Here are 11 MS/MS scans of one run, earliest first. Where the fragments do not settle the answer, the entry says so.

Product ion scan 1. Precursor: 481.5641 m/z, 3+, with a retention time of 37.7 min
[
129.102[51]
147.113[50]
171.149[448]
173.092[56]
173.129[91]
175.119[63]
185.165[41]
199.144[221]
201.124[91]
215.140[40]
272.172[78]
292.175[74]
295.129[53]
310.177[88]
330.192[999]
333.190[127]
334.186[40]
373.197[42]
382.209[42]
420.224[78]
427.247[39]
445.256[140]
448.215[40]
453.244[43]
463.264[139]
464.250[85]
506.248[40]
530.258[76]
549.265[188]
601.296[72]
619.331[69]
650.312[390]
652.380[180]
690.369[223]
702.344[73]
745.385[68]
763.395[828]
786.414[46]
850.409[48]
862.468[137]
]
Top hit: EAPAAETATAEEPR (prob. 0.90)
Fragment matches:
173.092,a2
175.119,y1
272.172,y2
530.258,y4
601.296,y5
702.344,y6
Likely co-fragmented peptide: VVLTTDSAR, 2+, precursor 481.27. Ions: b2 199.144, y3 333.190, y4 448.215, y5 549.265, y6 650.312, y7 763.395, y8 862.468

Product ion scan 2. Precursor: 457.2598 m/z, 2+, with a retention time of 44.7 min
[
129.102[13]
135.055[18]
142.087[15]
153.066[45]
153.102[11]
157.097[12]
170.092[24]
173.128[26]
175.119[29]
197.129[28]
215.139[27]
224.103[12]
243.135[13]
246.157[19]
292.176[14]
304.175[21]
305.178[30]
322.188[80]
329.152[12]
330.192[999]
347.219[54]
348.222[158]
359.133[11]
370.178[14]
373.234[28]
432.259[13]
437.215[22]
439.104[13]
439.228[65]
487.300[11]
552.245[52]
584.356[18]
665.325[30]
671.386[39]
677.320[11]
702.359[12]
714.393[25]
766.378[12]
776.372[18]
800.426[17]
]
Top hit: IESPALGAR (prob. 0.90)
Fragment matches:
175.119,y1
215.139,a2
243.135,b2
246.157,y2
487.300,y5
584.356,y6
671.386,y7
800.426,y8

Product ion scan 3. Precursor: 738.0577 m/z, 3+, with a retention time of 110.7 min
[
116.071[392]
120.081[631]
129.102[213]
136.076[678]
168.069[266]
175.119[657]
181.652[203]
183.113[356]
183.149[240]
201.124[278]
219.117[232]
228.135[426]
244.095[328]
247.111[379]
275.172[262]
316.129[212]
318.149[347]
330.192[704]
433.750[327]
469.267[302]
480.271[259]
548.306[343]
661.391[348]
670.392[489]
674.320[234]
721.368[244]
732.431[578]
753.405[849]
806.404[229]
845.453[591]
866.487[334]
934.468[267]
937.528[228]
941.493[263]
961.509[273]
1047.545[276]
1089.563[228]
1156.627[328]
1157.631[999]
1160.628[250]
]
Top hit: GAARPTAQLAADDEIALSSVGAK (prob. 0.90)
Fragment matches:
129.102,y1-18
201.124,y2-17
228.135,int. VGA
275.172,y3
433.750,b9(2+)
469.267,b10(2+)
548.306,y6
661.391,y7
732.431,y8
753.405,b8
866.487,b9
937.528,b10

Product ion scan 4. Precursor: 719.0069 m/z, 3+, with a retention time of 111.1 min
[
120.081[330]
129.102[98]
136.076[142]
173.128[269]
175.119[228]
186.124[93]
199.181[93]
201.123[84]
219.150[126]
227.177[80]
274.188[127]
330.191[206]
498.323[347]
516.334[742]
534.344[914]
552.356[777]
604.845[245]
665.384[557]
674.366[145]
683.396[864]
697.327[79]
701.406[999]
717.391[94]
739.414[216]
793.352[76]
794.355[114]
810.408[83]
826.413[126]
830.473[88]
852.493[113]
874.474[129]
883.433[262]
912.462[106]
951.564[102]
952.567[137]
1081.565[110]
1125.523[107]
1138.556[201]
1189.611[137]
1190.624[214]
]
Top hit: DRPGDGVLGEEFGGSTTFTGR (prob. 0.90)
Fragment matches:
120.081,imm(F)
175.119,y1
697.327,b7
810.408,b8
826.413,y8
883.433,y9
1125.523,b11

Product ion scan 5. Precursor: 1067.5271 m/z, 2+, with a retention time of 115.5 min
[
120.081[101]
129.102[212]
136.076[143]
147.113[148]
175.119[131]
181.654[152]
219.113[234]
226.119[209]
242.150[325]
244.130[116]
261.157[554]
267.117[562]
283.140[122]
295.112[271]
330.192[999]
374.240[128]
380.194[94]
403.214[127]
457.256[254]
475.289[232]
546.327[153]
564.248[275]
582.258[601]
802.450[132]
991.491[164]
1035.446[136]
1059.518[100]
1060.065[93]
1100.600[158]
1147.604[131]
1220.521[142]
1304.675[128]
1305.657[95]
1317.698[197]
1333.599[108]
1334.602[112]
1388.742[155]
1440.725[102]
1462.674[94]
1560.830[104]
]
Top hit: LAGMTGTAQTEAAELHEIYK (prob. 0.60); else other (prob. 0.40)
Fragment matches:
129.102,y1-18
136.076,imm(Y)
147.113,y1
242.150,b3
802.450,y6
Likely co-fragmented peptide: YMIDFNNHANLQQATINK, 2+, precursor 1068.02. Ions: y2 261.157, b2 295.112, y3 374.240, y4 475.289, y5 546.327, y10 1100.600, b10 1220.521, b11 1333.599

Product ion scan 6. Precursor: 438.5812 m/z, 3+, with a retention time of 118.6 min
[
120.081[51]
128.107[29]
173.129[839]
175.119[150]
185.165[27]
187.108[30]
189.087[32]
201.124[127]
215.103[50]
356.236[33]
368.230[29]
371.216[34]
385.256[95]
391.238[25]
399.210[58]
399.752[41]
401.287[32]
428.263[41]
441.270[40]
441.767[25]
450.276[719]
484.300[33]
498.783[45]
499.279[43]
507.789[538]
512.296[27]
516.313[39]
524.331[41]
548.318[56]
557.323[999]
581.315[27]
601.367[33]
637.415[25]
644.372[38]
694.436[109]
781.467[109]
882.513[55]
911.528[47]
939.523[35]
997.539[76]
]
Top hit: RGGGALSAQDLLR (prob. 0.90)
Fragment matches:
175.119,y1
371.216,a5
399.210,b5
401.287,y3
484.300,a6
512.296,b6
516.313,y4
581.315,b7-18
644.372,y5

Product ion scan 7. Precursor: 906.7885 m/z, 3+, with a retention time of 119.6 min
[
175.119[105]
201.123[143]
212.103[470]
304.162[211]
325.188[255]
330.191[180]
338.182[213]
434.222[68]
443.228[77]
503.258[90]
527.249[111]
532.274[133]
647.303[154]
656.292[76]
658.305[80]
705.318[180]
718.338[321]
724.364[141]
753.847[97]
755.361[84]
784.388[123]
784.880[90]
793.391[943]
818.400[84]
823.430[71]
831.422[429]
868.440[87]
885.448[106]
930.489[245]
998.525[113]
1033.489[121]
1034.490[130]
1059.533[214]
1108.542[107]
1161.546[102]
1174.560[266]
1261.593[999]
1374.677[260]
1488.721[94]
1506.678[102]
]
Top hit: LTPGDKAPAFTLPDADGNNVSLADYR (prob. 0.90)
Fragment matches:
175.119,y1
338.182,y2
705.318,y13(2+)
724.364,y6
753.847,y14(2+)
823.430,y7
998.525,b10
1034.490,y9-17
1108.542,y10
1506.678,y14
Likely co-fragmented peptide: DIPNISDEVLADLDER, 2+, precursor 907.45. Ions: y2 304.162, y4 532.274, y5 647.303, y6 718.338, b7 755.361, y7 831.422, y8 930.489, y9 1059.533, y10 1174.560, y11 1261.593, y12 1374.677, y13 1488.721

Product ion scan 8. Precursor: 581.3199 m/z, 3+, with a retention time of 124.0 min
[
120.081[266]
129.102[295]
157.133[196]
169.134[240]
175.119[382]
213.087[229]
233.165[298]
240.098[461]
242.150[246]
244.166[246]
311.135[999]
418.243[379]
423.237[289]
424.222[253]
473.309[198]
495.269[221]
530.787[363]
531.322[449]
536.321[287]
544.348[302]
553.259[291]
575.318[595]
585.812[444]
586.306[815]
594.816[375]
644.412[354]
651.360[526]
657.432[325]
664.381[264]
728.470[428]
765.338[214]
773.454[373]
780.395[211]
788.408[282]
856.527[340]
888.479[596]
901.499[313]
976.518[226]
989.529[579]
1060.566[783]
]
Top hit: QQALLQATDELIKDR (prob. 0.99)
Fragment matches:
175.119,y1
240.098,b2-17
242.150,int. LQ
311.135,b3-17
418.243,y3
423.237,b4-18
424.222,b4-17
495.269,y8(2+)
530.787,y9(2+)
531.322,y4
536.321,b5-18
575.318,precursor-18(3+)
585.812,y10-18(2+)
586.306,y10-17(2+)
594.816,y10(2+)
644.412,y5
651.360,y11(2+)
664.381,b6-18
773.454,y6
888.479,y7
989.529,y8
1060.566,y9
Likely co-fragmented peptide: HAIAC[Carbamidomethyl]PDPVMYLEPK, 3+, precursor 580.95. Ions: y2 244.166, b5 553.259, b7 765.338, y6 780.395, y8 976.518

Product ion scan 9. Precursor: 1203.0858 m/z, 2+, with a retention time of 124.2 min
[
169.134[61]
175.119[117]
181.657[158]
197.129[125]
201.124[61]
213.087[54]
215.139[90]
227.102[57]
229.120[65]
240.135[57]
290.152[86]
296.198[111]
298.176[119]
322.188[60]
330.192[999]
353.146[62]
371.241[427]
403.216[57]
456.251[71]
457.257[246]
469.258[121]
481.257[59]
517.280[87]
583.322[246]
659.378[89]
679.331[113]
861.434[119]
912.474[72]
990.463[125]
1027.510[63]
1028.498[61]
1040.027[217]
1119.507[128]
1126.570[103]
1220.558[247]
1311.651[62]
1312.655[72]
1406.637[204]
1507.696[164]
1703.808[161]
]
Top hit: LTVETGTPVTWTEEQTYFFR (prob. 0.99)
Fragment matches:
175.119,y1
197.129,b2-18
215.139,b2
296.198,b3-18
298.176,int. TPV
322.188,y2
469.258,y3
861.434,y6
990.463,y7
1119.507,y8
1220.558,y9
1406.637,y10
1507.696,y11
1703.808,y13

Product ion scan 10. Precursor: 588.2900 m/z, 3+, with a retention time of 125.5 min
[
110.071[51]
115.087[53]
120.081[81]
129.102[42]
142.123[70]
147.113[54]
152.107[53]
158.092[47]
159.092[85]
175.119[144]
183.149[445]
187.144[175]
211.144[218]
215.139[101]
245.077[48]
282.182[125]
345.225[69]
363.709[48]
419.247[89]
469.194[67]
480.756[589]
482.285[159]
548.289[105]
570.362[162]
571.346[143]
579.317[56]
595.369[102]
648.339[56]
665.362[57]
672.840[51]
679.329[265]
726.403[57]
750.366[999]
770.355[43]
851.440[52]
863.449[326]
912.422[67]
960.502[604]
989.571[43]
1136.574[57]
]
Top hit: AAFEHAGLDWQQYVK (prob. 0.90)
Fragment matches:
110.071,imm(H)
115.087,a2
120.081,imm(F)
129.102,y1-18
147.113,y1
159.092,imm(W)
648.339,y5-17
665.362,y5
672.840,y11(2+)
851.440,y6
912.422,b9
1136.574,y9

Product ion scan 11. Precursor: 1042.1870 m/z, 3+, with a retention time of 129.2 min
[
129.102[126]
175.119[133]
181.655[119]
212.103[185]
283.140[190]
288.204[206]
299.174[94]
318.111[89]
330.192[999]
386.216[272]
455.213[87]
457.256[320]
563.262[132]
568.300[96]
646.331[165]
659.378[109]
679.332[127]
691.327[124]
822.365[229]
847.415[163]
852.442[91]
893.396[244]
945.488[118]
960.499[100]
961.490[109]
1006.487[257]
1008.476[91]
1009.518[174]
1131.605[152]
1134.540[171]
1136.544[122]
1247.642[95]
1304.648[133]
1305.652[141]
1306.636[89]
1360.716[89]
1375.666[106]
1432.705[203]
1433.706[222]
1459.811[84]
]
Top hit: AMDASPMPVVGAINGPAIGAGLQLAMQC[Carbamidomethyl]DLR (prob. 0.90)
Fragment matches:
175.119,y1
288.204,y2
299.174,int. AIN
318.111,b3
563.262,y4
679.332,y12-18(2+)
691.327,y5
822.365,y6
893.396,y7
1006.487,y8
1134.540,y9
1247.642,y10
1304.648,y11
1305.652,y11 13C
1375.666,y12
1432.705,y13
1433.706,y13 13C

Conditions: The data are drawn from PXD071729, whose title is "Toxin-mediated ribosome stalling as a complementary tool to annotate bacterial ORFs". Sample organism: Mycobacterium tuberculosis H37Rv. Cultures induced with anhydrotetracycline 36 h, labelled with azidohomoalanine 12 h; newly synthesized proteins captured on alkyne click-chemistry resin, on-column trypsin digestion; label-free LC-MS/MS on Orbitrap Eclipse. The digest was prepared with trypsin. The mass spectrometer was Orbitrap Eclipse.